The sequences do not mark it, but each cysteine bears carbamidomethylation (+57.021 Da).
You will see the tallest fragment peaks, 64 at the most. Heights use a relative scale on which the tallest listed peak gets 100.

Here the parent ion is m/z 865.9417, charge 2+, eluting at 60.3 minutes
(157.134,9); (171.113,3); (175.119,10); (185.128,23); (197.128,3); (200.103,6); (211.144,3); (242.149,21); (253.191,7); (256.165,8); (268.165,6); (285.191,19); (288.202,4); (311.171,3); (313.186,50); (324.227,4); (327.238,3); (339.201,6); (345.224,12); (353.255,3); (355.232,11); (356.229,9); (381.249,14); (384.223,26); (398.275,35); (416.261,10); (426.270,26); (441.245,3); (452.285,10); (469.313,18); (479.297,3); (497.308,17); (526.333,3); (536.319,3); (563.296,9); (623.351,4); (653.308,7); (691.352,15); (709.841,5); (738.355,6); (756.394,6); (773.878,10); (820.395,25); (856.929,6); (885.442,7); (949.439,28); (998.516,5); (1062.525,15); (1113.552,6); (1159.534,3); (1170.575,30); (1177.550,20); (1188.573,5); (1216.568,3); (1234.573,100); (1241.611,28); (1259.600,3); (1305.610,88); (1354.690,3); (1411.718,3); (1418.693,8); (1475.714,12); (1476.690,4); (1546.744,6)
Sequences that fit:
1. LAAGLAGS[Formyl]LEEQM[Oxidation]AGLR (90%)
Explained intensity: 84%; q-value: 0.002; From protein: Alpha-actinin-3 (Actn3, O88990); Position in protein: 669-685; Observed mass: 1729.869 Da; Order not shown by the fragments: L1-A2
Ion assignments: y1+ = 175.12, y2+ = 288.20, y3+ = 345.22, y4+ = 416.26, y5+ = 563.30, y6+ = 691.35, y7+ = 820.40, y8+ = 949.44, y9+ = 1062.53, y10+ = 1177.55, y11+ = 1234.57, y12+ = 1305.61, y12++ = 653.31, y13+ = 1418.69, y14+ = 1475.71, y14++ = 738.36, y15+ = 1546.74, y15++ = 773.88, b2+ = 185.13, b3+ = 256.17, b4+ = 313.19, b5+ = 426.27, b6+ = 497.31, y7-CH4SO+ = 756.39, y8-CH4SO+ = 885.44, y10-CH4SO+ = 1113.55, y10-H2O+ = 1159.53, y11-CH4SO+ = 1170.58, y11-H2O+ = 1216.57, y12-CH4SO+ = 1241.61, y13-CH4SO+ = 1354.69, y14-CH4SO+ = 1411.72, b6-H2O+ = 479.30, b7-H2O+ = 536.32, a2+ = 157.13, a4+ = 285.19, a5+ = 398.28, a6+ = 469.31, parent-H2O++ = 856.93, internal GL = 171.11, internal AAG = 200.10, internal AGL = 242.15

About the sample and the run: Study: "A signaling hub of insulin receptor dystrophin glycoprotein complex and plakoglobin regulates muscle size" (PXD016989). Sample species: Mus musculus. The study asks how plakoglobin, the dystrophin glycoprotein complex and the insulin receptor form a signaling assembly that controls mouse skeletal muscle size. Plakoglobin-containing protein complexes from mouse muscle were purified by chromatography (gel filtration, anion exchange or 6His-plakoglobin pull-down), separated by SDS-PAGE and identified by mass spectrometry. Anion exchange (Resource Q) peak fraction of mouse muscle plakoglobin complexes; SDS-PAGE, in-gel reduction, carbamidomethylation, trypsin digestion; C18 reverse-phase nanoLC, Q Exactive Plus, positive mode, top-10 HCD. Sample conditions: extract: anion exchange (Resource Q) protein complex fraction, SDS-PAGE lane in-gel digest. Protein digestion was performed with trypsin. MS2 fragmentation method: HCD.